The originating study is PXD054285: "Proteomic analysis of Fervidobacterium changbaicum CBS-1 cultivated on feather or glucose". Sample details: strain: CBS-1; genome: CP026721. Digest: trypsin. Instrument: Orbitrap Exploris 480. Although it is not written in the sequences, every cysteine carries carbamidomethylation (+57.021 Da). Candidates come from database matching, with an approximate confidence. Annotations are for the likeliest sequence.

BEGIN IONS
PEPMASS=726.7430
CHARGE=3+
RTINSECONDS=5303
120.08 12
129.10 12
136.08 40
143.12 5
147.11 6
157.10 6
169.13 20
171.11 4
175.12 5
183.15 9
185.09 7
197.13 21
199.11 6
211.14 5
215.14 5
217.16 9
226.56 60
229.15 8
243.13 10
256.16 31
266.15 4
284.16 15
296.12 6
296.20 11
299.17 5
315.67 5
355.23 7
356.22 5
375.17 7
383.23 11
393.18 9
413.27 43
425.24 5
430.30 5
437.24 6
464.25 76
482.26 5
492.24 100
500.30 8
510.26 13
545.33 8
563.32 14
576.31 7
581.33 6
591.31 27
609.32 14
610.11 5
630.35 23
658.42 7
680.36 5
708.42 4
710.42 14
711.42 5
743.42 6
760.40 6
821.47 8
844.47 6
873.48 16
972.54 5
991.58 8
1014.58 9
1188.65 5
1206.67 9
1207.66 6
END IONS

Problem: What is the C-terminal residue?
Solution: Lysine [K].

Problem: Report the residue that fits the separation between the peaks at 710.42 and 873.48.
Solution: The step is 163.06; tyrosine (Y) has residue mass 163.06 and matches it.

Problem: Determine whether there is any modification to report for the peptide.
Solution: No.

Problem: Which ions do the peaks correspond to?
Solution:
147.11 y1
430.30 y4
545.33 y5
658.42 y6
821.47 y7
991.58 y9
1206.67 y12
299.17 b6 2+
710.42 b7
873.48 b8
437.24 b8 2+
972.54 b9
129.10 y1-H2O
229.15 y2-NH3
413.27 y4-NH3
1188.65 y12-H2O
136.08 immonium Y

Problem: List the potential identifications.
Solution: NSGKIPIYVGGTGLYIDALVK
Conf.: confident
Runners-up: n/a

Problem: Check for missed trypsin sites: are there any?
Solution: Cleavage was missed after K4, for a total of 1.

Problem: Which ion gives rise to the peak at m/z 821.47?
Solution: The ion y7 gives the peak at m/z 821.47; it corresponds to the last 7 residues (YIDALVK), charge 1+.

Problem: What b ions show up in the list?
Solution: b6, b7, b8 and b9.